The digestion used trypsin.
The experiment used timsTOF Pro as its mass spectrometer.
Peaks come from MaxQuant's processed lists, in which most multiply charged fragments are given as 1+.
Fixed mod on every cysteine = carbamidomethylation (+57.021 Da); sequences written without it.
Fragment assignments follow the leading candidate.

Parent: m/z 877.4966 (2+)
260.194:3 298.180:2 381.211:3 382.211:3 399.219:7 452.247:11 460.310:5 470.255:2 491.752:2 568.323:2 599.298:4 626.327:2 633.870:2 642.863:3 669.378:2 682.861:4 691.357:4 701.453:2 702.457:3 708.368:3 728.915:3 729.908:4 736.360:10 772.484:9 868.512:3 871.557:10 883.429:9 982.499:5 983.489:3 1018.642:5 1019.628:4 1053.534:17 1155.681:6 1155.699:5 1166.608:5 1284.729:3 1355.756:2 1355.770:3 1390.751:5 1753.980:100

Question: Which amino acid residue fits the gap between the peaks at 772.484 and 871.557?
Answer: The spacing of 99.073 matches valine (V), whose residue mass is 99.068.

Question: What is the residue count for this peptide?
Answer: Residue count: 16.

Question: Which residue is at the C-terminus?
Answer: K, that is, lysine.

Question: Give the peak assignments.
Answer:
p	1753.980
b10	1053.534
b5-H2O	452.247
y8	871.557
b7	736.360
b8	883.429
y7	772.484
b4	399.219
y10	1155.681
y4	460.310
y9	1018.642
b11	1166.608
b9	982.499
b13^2	691.357
b6	599.298
a7	708.368
y2	260.194
y13^2	728.915
y11	1284.729
y11^2	642.863
b4-H2O	381.211
y12	1355.770
b5	470.255
b3	298.180
y6	701.453
b9^2	491.752
y11-H2O^2	633.870
y12-H2O^2	669.378

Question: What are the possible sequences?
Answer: [Acetyl]-AALTAEHFVALQSLLK, probability 0.99

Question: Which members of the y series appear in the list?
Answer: y2, y4, y6, y7, y8, y9, y10, y11, y12 and y13.

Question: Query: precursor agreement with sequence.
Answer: The calculated value is m/z 877.4960, and the resulting error is +0.7 ppm.